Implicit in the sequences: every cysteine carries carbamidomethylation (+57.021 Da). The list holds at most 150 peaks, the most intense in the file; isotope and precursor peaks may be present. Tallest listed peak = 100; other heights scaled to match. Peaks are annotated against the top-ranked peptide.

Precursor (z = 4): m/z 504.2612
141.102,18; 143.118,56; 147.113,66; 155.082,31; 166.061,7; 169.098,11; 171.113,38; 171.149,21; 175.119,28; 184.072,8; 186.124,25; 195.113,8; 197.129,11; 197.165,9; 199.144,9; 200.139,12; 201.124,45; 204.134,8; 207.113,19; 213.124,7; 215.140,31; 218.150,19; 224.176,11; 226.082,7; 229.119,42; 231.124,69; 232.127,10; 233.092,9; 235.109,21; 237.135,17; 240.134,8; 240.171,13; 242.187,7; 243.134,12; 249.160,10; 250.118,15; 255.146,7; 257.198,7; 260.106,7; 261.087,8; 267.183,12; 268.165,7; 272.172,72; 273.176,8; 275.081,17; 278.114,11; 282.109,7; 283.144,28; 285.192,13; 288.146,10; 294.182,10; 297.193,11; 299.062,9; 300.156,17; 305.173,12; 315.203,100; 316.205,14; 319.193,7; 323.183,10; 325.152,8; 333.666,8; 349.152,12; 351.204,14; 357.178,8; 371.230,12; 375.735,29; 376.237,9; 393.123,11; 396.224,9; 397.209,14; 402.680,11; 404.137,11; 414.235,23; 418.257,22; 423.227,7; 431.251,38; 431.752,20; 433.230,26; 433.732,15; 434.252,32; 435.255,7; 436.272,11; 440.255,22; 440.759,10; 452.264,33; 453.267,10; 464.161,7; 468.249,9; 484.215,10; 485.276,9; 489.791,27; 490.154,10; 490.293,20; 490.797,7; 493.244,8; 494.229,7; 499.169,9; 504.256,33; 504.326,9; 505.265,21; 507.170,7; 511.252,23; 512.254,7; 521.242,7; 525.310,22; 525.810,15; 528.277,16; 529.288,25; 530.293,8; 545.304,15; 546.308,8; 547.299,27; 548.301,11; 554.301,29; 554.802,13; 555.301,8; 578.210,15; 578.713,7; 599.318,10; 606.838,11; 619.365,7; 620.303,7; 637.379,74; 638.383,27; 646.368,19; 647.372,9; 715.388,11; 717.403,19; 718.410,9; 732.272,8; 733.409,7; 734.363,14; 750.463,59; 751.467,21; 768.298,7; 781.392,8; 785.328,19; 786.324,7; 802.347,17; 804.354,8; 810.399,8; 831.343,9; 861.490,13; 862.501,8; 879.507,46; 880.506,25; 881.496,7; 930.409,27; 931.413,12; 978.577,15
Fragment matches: y1 = 147.113 | y2 = 218.150 | y3 = 315.203 | y4 = 452.264 | y6 = 637.379 | y6^2 = 319.193 | y7 = 750.463 | y7^2 = 375.735 | y8 = 879.507 | y8^2 = 440.255 | y9 = 978.577 | y9^2 = 489.791 | y10^2 = 525.310 | y11^2 = 606.838 | b2 = 285.192 | b3 = 414.235 | b4 = 528.277 | b6 = 802.347 | y2-H2O = 200.139 | y2-NH3 = 201.124 | y3-H2O = 297.193 | y4-H2O = 434.252 | y8-H2O = 861.490 | y8-H2O^2 = 431.251 | b2-H2O = 267.183 | b2-NH3 = 268.165 | b3-H2O = 396.224 | b3-NH3 = 397.209 | b4-NH3 = 511.252 | b6-NH3 = 785.328 | a2 = 257.198 | internal AVE = 300.156 | internal GKH = 323.183 | internal NYA = 349.152 | internal LEN = 357.178 | y3+i = 316.205 | y7^2+i = 376.237 | y8-H2O^2+i = 431.752 | y4-H2O+i = 435.255 | y8^2+i = 440.759 | y4+i = 453.267 | y9^2+i = 490.293 | y9^2+2i = 490.797 | b4-NH3+i = 512.254 | y10^2+i = 525.810 | y6+i = 638.383 | y7+i = 751.467 | b6-NH3+i = 786.324 | y8-H2O+i = 862.501 | y8+i = 880.506
Best candidate: (carb)-KLENCNYAVELGKHPAK
Probability: 0.99
Alternatives: none
Modified residues: carbamylation on the N-terminus | Chemical formula: C87H140N26O27S | Mass error: +2.7 ppm | Share of listed intensity explained: 43% | Protein: Plastin-3 (PLS3, P13797) | Species: Homo sapiens | Precursor neutral mass: 2013.016 Da

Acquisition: The specimen is from Homo sapiens. The sample: material: lung tissue; clinical group: adjacent non-tumor lung; method: label-free LC-MS/MS, Q Exactive, basic reversed-phase fractionation; fraction: bRPLC fraction 02. The proteins had been digested by trypsin. MS2 fragmentation method: HCD.